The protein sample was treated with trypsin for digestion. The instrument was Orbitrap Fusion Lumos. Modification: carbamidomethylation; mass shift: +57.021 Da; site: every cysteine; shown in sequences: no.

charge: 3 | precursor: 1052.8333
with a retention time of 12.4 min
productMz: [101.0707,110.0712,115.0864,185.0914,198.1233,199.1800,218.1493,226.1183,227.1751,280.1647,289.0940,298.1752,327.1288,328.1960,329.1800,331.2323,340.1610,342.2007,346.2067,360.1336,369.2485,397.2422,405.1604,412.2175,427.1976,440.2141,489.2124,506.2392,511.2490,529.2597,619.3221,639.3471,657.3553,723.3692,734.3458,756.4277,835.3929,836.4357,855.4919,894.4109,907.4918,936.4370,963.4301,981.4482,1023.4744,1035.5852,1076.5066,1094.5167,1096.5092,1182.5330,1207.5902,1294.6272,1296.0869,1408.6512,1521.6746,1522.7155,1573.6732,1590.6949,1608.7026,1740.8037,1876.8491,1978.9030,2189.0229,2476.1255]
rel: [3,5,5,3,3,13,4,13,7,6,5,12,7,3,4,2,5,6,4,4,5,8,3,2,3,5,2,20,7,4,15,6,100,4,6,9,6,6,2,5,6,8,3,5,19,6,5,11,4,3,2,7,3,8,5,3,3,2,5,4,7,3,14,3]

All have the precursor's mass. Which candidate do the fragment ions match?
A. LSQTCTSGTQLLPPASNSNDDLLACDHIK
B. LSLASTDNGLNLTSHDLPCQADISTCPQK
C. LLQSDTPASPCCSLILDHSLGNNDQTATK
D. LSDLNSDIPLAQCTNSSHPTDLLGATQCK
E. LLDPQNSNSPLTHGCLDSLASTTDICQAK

Option E, LLDPQNSNSPLTHGCLDSLASTTDICQAK. Matched b and y ions by option: 1 for A, 0 for B, 1 for C, 1 for D and 15 for E.

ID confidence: 0.99
Annotation:
  101.0707 Q immonium
  110.0712 H immonium
  199.1800 a2
  218.1493 y2
  227.1751 b2
  280.1647 internal SPL-18
  298.1752 internal SPL
  328.1960 y3-18
  329.1800 y3-17
  340.1610 internal PQN
  342.2007 b3
  346.2067 y3
  360.1336 internal CQA
  405.1604 internal STTD
  412.2175 internal NSPL
  489.2124 y4-17
  506.2392 y4
  619.3221 y5
  734.3458 y6
  835.3929 y7
  936.4370 y8
  1023.4744 y9
  1076.5066 y10-18
  1094.5167 y10
  1207.5902 y11
  1294.6272 y12
  1876.8491 y17
  2476.1255 y23